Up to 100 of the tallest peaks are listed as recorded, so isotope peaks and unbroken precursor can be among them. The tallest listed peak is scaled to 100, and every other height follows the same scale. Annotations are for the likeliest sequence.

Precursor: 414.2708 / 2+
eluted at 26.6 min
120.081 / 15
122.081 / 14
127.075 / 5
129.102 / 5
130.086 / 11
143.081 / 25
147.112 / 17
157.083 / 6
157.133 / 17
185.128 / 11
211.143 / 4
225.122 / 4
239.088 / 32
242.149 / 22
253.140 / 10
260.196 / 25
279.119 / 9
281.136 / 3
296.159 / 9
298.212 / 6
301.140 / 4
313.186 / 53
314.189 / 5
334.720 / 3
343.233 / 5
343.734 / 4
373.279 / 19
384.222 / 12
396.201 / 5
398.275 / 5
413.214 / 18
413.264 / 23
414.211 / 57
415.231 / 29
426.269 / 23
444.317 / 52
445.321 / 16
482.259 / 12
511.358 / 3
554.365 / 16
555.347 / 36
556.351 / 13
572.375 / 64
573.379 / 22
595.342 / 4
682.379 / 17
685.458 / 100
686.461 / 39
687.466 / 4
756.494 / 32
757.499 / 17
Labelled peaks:
147.112	y1
260.196	y2
373.279	y3
444.317	y4
572.375	y5
685.458	y6
343.233	y6^2
756.494	y7
143.081	b2
384.222	b4
129.102	y1-18
130.086	y1-17
555.347	y5-17
334.720	y6-17^2
157.133	internal AL-28
185.128	internal AL
242.149	internal LQ
298.212	internal ALL
313.186	internal ALQ
426.269	internal LQAL
314.189	internal ALQ M+1
343.734	y6^2 M+1
445.321	y4 M+1
556.351	y5-17 M+1
573.379	y5 M+1
686.461	y6 M+1
687.466	y6 M+2
757.499	y7 M+1
Top hit: AALQALLK
Est. probability: 99%
Also possible: nothing close
PTMs: none
Theoretical neutral mass: 826.5276 Da
Share of listed intensity explained: 68%
Bond coverage: 7 of 7
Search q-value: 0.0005
Species: Spironucleus salmonicida
Stretches of unproven order: none

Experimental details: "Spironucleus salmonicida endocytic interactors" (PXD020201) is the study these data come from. Species of origin: Spironucleus salmonicida. The study looks at the endocytic system of Giardia lamblia and related metamonads, including clathrin heavy chain (CHC) and light chain across lineages. For Spironucleus salmonicida, HA-tagged CHC interactors were identified by native (non-cross-linked) co-immunoprecipitation, with co-IPs from non-transgenic wild-type parasites as controls. Proteolysis was carried out with trypsin. Instrument = Orbitrap Fusion Lumos.